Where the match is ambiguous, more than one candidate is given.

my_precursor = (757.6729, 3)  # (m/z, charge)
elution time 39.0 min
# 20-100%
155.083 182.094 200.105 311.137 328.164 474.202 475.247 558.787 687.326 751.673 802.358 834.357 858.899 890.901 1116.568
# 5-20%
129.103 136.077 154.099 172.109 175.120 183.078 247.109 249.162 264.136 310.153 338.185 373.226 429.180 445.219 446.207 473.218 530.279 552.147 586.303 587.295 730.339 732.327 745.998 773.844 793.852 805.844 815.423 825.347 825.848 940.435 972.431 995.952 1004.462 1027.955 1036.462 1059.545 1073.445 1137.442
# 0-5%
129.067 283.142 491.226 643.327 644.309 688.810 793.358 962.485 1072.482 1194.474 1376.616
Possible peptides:
#1 QAQYLGMSC[+57.0215]DGPFKPDHYR via the M+1 peak | fairly confident
Elemental formula: C99H144N28O30S2
Calculated mass: 2269.0045 Da
Protein's organism: Homo sapiens
Precursor neutral mass: 2269.997 Da (M+1 peak)
Order not fixed by the main ion series: Q1-A2, L5-D10, P15-D16
Peaks accounted for: Imm-Y = 136.077, internal-GP = 155.083, a_2 = 172.109, y_1 = 175.120, b_2-H2O = 182.094, b_2-NH3 = 183.078, b_2 = 200.105, b_3-H2O = 310.153, b_3-NH3 = 311.137, b_3 = 328.164, y_2 = 338.185, internal-PFK = 373.226, b_4-H2O = 473.218, b_4-NH3 = 474.202, y_3 = 475.247, b_4 = 491.226, y_8++ = 530.279, y_9++ = 558.787, b_5-H2O = 586.303, b_6-H2O = 643.327, b_6-NH3 = 644.309, y_5 = 687.326, p-NH3+++ = 751.673, y_6 = 815.423, y_14-NH3++ = 825.347, y_14-NH3++ isotope = 825.848, y_7 = 962.485, y_8 = 1059.545, y_9 = 1116.568, b_10-NH3 = 1137.442, b_11-NH3 = 1194.474

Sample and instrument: Origin (species): Homo sapiens. Proteins were proteolysed with trypsin. Fragmentation mode: HCD.